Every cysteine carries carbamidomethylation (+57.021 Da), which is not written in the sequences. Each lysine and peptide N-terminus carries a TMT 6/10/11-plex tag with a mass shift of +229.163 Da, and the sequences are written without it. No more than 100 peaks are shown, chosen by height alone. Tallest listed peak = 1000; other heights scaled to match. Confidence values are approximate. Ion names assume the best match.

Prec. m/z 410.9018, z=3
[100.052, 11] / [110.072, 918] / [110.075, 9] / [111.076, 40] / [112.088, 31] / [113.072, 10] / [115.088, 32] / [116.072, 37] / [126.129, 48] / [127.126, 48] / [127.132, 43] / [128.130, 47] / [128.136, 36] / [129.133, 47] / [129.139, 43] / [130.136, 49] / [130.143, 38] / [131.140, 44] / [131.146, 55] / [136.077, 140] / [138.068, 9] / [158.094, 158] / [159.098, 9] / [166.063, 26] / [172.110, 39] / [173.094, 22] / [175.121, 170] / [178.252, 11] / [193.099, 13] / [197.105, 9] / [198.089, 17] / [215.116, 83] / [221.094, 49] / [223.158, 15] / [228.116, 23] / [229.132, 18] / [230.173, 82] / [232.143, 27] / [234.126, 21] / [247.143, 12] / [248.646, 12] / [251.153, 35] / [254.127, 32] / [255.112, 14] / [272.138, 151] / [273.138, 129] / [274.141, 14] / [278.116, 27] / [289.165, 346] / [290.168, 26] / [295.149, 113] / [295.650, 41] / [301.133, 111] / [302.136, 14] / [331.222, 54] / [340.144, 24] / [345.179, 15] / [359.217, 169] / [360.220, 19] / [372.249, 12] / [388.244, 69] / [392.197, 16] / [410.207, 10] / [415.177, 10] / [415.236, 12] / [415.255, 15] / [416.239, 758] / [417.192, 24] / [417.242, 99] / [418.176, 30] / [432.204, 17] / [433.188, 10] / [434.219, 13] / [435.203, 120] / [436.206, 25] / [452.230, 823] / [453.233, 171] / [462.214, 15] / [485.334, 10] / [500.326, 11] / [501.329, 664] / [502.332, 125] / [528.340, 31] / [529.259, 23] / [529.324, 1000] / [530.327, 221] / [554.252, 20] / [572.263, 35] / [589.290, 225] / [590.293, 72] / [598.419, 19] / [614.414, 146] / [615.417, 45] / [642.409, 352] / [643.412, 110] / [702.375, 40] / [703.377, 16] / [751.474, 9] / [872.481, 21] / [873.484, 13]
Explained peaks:
- immonium H, 110.072
- immonium H isotope, 111.076
- immonium R-17, 112.088
- reporter ion, 126.129
- reporter ion, 127.126
- reporter ion, 127.132
- reporter ion, 128.130
- reporter ion, 128.136
- reporter ion, 129.133
- reporter ion, 129.139
- reporter ion, 130.136
- reporter ion, 130.143
- reporter ion, 131.140
- reporter ion, 131.146
- immonium Y, 136.077
- y1-17, 158.094
- y1-17 isotope, 159.098
- y1, 175.121
- internal YG-28, 193.099
- y2-17, 215.116
- internal YG, 221.094
- internal LH-28, 223.158
- intact tag, 230.173
- y2, 232.143
- internal LH, 251.153
- y3-17, 272.138
- internal HY-28, 273.138
- internal HY-28 isotope, 274.141
- internal YGG, 278.116
- y3, 289.165
- y3 isotope, 290.168
- y5^2, 295.149
- y5^2 isotope, 295.650
- internal HY, 301.133
- internal HY isotope, 302.136
- a1, 331.222
- b1, 359.217
- b1 isotope, 360.220
- a2, 388.244
- internal HYGG, 415.177
- b2, 416.239
- b2 isotope, 417.242
- y4-18, 434.219
- y4-17, 435.203
- y4-17 isotope, 436.206
- y4, 452.230
- y4 isotope, 453.233
- a3, 501.329
- a3 isotope, 502.332
- b3, 529.324
- b3 isotope, 530.327
- y5-17, 572.263
- y5, 589.290
- y5 isotope, 590.293
- a4, 614.414
- a4 isotope, 615.417
- b4, 642.409
- b4 isotope, 643.412
- y6, 702.375
- y6 isotope, 703.377
- y8, 872.481
- y8 isotope, 873.484
Leading candidate: EGLLHYGGR
Match probability: 99%
Other contenders: n/a
Modified residues: only the fixed ones
Molecular formula: C52[13C]4H88N15[15N]O15
Theoretical neutral mass: 1229.6720 Da
Mass error: +9.4 ppm
Bond coverage: 8 of 8
From protein: D-alanine--D-alanyl carrier protein ligase (dltA, B8FZF0)
Observed mass: 1229.684 Da
Order taken from the database: none

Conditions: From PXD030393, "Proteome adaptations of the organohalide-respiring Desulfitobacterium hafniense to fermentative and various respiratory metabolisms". The sample material stems from Desulfitobacterium hafniense DCB-2. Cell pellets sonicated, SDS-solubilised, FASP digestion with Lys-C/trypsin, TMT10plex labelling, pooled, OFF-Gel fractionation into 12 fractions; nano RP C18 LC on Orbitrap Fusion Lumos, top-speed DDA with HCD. Sample conditions: strain: DCB-2; material: cells; extract: OFF-Gel peptide fraction; fraction: 10. The protease used was trypsin. Tandem mass spectra were obtained on Orbitrap Fusion Lumos by means of HCD fragmentation.